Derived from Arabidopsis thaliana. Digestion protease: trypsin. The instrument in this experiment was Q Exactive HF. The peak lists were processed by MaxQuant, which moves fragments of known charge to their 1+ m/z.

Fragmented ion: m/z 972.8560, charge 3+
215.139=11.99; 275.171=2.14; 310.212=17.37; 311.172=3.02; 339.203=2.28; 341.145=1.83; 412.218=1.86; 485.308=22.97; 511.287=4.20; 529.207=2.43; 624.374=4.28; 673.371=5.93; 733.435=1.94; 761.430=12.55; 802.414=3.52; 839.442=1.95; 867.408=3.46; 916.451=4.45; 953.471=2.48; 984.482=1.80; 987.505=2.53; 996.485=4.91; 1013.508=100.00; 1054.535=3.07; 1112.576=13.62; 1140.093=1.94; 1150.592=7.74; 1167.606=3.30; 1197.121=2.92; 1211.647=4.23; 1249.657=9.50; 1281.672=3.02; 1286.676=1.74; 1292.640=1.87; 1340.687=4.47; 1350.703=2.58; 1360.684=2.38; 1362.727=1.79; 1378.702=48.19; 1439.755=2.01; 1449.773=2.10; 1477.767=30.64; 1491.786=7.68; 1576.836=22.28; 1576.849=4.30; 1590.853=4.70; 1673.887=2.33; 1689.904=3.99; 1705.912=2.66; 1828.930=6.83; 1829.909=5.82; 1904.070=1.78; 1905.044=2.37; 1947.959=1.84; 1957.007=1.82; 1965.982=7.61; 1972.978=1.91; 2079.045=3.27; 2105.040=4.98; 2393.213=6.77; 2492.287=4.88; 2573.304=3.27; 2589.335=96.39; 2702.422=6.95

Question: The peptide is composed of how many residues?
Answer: It has 26 residues.

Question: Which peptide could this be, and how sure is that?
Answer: {"LTIPVNTVIHPEYVEVVPNEGMPLQK": 0.99}

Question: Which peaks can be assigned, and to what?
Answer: {"b2": 215.139, "y2": 275.171, "b3-H2O": 310.212, "int(PVN)": 311.172, "int(PLQ)": 339.203, "int(PNE)": 341.145, "int(PVNT)": 412.218, "y4": 485.308, "int(PVNTV)": 511.287, "int(PNEGM)": 529.207, "int(PVNTVI)": 624.374, "y6": 673.371, "y7": 802.414, "y8": 916.451, "y9-NH3": 996.485, "y9": 1013.508, "y10": 1112.576, "y20++": 1140.093, "y21++": 1197.121, "y11": 1211.647, "y12": 1340.687, "y13": 1439.755, "b15": 1705.912, "y16": 1828.930, "b17": 1904.070, "y17-H2O": 1947.959, "y17": 1965.982, "y18": 2079.045, "y21": 2393.213, "y22": 2492.287, "y23": 2589.335, "y24": 2702.422}

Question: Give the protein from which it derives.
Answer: At2g20550 (At2g20550, Q9SIL4), residues 226 to 251; the same sequence is also encoded elsewhere (other genes: 3).

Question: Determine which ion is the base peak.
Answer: m/z 1013.508 is identified as y9, representing the last 9 residues (PNEGMPLQK), charge 1+.

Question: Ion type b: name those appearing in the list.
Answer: b2, b15 and b17.